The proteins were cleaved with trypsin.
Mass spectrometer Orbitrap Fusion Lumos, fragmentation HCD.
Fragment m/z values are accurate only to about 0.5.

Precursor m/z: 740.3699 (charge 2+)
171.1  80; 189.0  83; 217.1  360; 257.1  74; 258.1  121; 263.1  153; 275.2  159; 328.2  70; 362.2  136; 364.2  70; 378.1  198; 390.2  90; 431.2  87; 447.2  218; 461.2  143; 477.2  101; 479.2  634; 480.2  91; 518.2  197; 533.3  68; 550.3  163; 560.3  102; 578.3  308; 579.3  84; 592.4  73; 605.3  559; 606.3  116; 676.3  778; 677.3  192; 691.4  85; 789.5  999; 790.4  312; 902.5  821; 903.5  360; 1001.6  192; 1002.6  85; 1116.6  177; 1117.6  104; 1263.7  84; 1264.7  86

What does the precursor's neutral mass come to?
By the relation M = (m/z − 1.00728) × 2, M is 1478.725 Da.

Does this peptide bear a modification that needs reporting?
No, nothing to report.

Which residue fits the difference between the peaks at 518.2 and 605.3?
Spacing 87.1 -> serine (S), residue mass 87.0.

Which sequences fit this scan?
TDFDVILASAGDQK
Probability correct: 99%

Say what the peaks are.
189.0 -> a2; 217.1 -> b2; 257.1 -> y2-H2O; 258.1 -> y2-NH3; 275.2 -> y2; 364.2 -> b3; 390.2 -> y3; 447.2 -> y4; 461.2 -> b4-H2O; 479.2 -> b4; 480.2 -> b4 isotope; 518.2 -> y5; 550.3 -> a5; 560.3 -> b5-H2O; 578.3 -> b5; 579.3 -> b5 isotope; 605.3 -> y6; 606.3 -> y6 isotope; 676.3 -> y7; 677.3 -> y7 isotope; 691.4 -> b6; 789.5 -> y8; 790.4 -> y8 isotope; 902.5 -> y9; 903.5 -> y9 isotope; 1001.6 -> y10; 1002.6 -> y10 isotope; 1116.6 -> y11; 1117.6 -> y11 isotope; 1263.7 -> y12